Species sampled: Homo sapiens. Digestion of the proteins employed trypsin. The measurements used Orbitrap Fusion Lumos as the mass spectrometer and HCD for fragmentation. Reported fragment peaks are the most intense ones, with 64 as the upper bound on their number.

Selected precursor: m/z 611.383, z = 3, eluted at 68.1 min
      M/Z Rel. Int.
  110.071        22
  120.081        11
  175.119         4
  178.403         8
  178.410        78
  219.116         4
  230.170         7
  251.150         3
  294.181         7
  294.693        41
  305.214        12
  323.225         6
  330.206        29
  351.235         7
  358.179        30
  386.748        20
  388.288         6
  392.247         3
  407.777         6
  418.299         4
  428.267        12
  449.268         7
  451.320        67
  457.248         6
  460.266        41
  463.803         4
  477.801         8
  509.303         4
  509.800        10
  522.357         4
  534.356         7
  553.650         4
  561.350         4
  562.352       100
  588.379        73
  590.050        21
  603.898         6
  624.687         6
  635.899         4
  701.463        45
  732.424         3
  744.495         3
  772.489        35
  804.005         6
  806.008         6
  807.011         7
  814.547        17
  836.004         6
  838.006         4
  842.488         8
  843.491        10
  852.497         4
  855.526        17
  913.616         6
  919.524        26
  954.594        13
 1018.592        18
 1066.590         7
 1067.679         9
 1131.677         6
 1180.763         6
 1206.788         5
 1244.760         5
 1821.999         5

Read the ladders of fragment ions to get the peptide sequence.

At charge 3+, a precursor m/z of 611.383 gives a neutral mass of 1831.127 Da.

y ions, from the C-terminus, starting at water plus a proton (19.018):
y1 451.320: +432.302 = K(+304.21)
y2 588.379: +137.059 = H
y3 701.463: +113.084 = L/I
y4 814.547: +113.084 = L/I
y5 913.616: +99.069 = V
Last y ion to whole peptide (MH+): 918.52 = a gap that this step does not resolve

The b series goes from the N-terminus, and its starting value is a proton (1.007):
b1 392.247: +391.240 = S with the terminal +304.21
b2 449.268: +57.021 = G
b3 562.352: +113.084 = L/I
b5 772.489: +210.137 = a gap that could be L/I + P
b6 919.524: +147.035 = M(+15.99)
b7 1018.592: +99.068 = V
b8 1131.677: +113.085 = L/I
b9 1244.760: +113.083 = L/I
MH+ - H2O - last b ion: 569.36 = a gap that could be H + K(+304.21)

Partial sequence: [TMTpro]-SGL[210.137]M[Oxidation]VLLHK[TMTpro]. Read L as L or I.

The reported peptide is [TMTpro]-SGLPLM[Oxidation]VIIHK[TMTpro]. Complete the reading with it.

210.137 = PL (calculated 210.137)
Calculated mass 1831.125 Da; observed 1831.127 Da.

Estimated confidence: secure, 99%
Fragment ions:
110.071	imm. H
251.150	int. IH
294.693	y2(2+)
305.214	intact tag
351.235	y3(2+)
358.179	int. PLM[Oxidation]
392.247	b1
407.777	y4(2+)
449.268	b2
451.320	y1
457.248	int. PLM[Oxidation]V
534.356	a3
562.352	b3
588.379	y2
590.050	precursor-CH4SO(3+)
603.898	y8-CH4SO(2+)
635.899	y8(2+)
701.463	y3
744.495	a5
772.489	b5
814.547	y4
855.526	b6-CH4SO
913.616	y5
919.524	b6
954.594	b7-CH4SO
1018.592	b7
1067.679	b8-CH4SO
1131.677	b8
1180.763	b9-CH4SO
1206.788	y8-CH4SO
1244.760	b9